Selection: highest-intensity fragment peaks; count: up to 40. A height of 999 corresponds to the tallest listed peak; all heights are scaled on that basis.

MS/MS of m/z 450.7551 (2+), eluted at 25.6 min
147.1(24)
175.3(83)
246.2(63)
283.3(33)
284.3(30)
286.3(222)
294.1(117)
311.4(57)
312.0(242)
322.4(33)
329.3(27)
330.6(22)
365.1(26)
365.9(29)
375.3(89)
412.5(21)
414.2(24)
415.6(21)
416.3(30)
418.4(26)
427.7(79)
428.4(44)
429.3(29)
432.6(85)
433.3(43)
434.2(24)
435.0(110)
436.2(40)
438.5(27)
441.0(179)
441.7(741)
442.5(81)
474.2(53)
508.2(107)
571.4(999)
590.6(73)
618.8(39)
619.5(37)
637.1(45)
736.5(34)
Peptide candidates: {"ESIPVEVK": "near certain, 99%"}
PTMs: none
Monoisotopic mass: 899.4964 Da
Error: -0.8 ppm
Backbone bonds with an ion: 5 of 7
Precursor neutral mass: 899.496 Da
Order not shown by the fragments: E1-I3
Matched peaks:
ion	m/z
y1	147.1
y2	246.2
y5^2	286.3
b3-H2O	312.0
y3	375.3
precursor-H2O^2	441.7
y4	474.2
b5-H2O	508.2
y5	571.4
b7-H2O	736.5

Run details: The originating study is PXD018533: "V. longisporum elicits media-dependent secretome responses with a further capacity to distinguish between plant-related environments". The biological material was derived from Verticillium longisporum. Protein digestion was performed with trypsin. Data were collected with CID fragmentation on LTQ Orbitrap Velos. Fragment tolerance: 0.5 m/z.